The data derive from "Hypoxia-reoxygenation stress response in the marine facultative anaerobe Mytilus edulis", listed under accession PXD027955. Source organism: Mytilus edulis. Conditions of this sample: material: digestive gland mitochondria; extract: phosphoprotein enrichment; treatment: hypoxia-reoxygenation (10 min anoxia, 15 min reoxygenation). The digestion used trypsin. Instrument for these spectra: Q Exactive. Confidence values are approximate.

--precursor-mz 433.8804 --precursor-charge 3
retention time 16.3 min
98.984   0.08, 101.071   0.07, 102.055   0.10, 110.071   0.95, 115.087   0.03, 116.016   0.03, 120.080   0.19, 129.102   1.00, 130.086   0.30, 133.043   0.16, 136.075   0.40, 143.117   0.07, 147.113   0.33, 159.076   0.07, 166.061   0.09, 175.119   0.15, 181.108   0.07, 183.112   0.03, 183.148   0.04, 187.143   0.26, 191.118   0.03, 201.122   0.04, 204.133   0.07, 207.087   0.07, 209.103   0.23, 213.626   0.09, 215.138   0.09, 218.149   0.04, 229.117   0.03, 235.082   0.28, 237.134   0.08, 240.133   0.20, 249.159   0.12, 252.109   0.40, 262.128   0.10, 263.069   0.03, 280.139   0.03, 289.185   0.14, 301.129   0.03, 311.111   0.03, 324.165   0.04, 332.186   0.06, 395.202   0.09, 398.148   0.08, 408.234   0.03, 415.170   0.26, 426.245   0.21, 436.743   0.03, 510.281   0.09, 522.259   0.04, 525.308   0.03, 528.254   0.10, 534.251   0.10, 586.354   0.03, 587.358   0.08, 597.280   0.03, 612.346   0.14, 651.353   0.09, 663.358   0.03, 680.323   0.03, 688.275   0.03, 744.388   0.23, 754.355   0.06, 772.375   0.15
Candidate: NHYLC[Carbamidomethyl]SVHAAK
Reliability: low, 50%
Not ruled out: NHYIC[Carbamidomethyl]SVHAAK (low, 50%)
The sequence fits with Ile and with Leu.
Labelled peaks for the leading candidate: 110.071: immonium H, 129.102: y1-H2O, 130.086: y1-NH3, 133.043: immonium C(cam), 136.075: immonium Y, 147.113: y1, 181.108: HA-CO internal, 201.122: y2-NH3, 209.103: HA internal, 213.626: y4++, 218.149: y2, 235.082: b2-NH3, 237.134: VH internal, 252.109: b2, 280.139: HAA internal, 289.185: y3, 301.129: HY internal, 324.165: SVH internal, 395.202: SVHA internal, 398.148: b3-NH3, 408.234: y4-H2O, 415.170: b3, 426.245: y4, 525.308: y5, 528.254: b4, 612.346: y6, 772.375: y7